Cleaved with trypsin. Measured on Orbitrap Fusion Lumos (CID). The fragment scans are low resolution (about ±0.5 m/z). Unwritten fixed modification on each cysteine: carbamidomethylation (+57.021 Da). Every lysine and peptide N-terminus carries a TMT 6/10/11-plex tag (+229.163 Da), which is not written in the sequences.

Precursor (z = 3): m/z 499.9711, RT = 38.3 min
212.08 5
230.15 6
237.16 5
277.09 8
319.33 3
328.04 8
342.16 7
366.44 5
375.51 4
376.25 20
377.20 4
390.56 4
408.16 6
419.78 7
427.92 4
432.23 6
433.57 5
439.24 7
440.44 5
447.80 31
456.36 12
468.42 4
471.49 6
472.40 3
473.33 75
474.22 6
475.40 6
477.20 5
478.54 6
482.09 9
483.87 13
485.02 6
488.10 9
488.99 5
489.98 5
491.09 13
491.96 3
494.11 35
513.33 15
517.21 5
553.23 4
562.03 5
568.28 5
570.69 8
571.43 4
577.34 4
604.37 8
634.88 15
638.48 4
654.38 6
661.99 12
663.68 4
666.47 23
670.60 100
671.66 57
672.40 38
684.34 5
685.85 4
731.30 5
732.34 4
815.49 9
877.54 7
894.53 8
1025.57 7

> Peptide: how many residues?
9 amino acid residues.

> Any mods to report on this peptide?
No, nothing to report.

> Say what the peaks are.
376.25: y1 | 604.37: y3 | 815.49: y5 | 894.53: b6 | 447.80: b6^2 | 877.54: b6-NH3 | 473.33: y2 or b2 | 513.33: y7^2 or b7^2 | 494.11: parent-H2O^3 | 377.20: y1 13C

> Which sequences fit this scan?
SRPLPNMPK
Confidence: firm, 99%

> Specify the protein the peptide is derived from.
Calcineurin-binding protein cabin-1 (CABIN1, Q9Y6J0), residues 2126 to 2134.

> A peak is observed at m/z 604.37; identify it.
The identity of the m/z 604.37 peak is y3: the last 3 residues (MPK), charge 1+.

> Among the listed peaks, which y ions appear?
y1, y3 and y5.

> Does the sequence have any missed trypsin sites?
No, none.